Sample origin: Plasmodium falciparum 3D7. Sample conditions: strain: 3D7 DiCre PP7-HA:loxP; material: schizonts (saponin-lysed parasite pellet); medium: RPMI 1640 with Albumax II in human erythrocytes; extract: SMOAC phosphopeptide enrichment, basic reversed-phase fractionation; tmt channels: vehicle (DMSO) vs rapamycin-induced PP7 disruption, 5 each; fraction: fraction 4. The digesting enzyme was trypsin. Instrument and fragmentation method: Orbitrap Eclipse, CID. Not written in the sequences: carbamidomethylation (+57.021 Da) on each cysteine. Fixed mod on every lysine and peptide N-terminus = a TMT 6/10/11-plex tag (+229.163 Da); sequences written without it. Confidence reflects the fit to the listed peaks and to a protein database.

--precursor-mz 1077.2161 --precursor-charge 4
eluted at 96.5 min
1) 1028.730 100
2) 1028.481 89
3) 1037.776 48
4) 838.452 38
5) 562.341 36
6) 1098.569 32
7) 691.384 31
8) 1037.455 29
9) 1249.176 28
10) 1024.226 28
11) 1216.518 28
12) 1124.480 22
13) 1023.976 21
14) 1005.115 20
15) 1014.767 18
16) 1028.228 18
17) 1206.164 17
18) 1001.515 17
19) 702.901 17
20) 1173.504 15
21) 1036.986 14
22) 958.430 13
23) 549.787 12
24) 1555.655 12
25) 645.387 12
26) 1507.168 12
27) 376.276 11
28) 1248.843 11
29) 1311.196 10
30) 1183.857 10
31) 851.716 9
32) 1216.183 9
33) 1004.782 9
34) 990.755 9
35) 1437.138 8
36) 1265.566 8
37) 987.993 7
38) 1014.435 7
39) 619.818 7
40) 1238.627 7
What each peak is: 376.276 = y1 | 562.341 = y3 | 691.384 = y4 | 838.452 = y5 | 1001.515 = y6 | 1098.569 = y7 | 549.787 = y7^2 | 1265.566 = y8 | 645.387 = b5^2 | 702.901 = b6^2 | 1036.986 = b11^2 | 990.755 = b18^3 | 1014.435 = b19^3 | 1248.843 = b24^3 | 1238.627 = y9-H3PO4 | 619.818 = y9-H3PO4^2 | 987.993 = b11-H3PO4^2 | 1028.481 = b11-NH3^2 | 1555.655 = b20-H3PO4^2 | 1014.767 = b19^3+i | 1249.176 = b24^3+i
Best hit: DKDKDDEQS[Phospho]EDSNYDECEAS[Phospho]PYFEGEK (confidence 0.85); alternatively none of these (confidence 0.15)
Molecular formula: C164[13C]16H271N37[15N]4O74P2S
Mass error: +0.8 ppm
Organism: Plasmodium falciparum
Neutral mass: 4304.835 Da